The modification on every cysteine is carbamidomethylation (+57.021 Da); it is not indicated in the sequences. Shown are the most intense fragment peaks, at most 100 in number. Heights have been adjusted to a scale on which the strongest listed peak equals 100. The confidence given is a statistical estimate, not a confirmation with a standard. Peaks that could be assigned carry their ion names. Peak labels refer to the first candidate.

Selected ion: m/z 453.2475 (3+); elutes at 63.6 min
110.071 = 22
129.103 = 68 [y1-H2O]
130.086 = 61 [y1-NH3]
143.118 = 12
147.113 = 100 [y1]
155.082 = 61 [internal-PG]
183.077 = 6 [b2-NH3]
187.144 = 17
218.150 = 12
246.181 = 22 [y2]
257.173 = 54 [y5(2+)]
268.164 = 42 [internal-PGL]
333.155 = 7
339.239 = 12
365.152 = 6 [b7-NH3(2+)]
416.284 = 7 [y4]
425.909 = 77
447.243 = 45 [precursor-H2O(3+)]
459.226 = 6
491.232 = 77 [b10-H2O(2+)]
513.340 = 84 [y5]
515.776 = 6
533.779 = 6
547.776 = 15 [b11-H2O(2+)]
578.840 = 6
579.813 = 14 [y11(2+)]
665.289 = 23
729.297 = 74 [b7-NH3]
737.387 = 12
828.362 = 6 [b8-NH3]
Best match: QAAM[Oxidation]RGDVPGLVK
Match probability: 0.90
PTMs: oxidation on M4
Theoretical neutral mass: 1356.7184 Da
Explained intensity: 77%
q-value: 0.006
Source protein: Small ribosomal subunit protein uS14 (rpsN, Q88QM2)
Species: Pseudomonas putida
Stretches of unproven order: Q1-A2, A3-V8, G10-L11

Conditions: The sample originates from Pseudomonas putida KT2440. Sample conditions: strain: PaW85 (KT2440 isogenic); material: whole cells; genotype: rluA deletion; medium: M9 glucose + casamino acids; time: mid-log phase. The protease used was trypsin. Instrument = LTQ Orbitrap XL.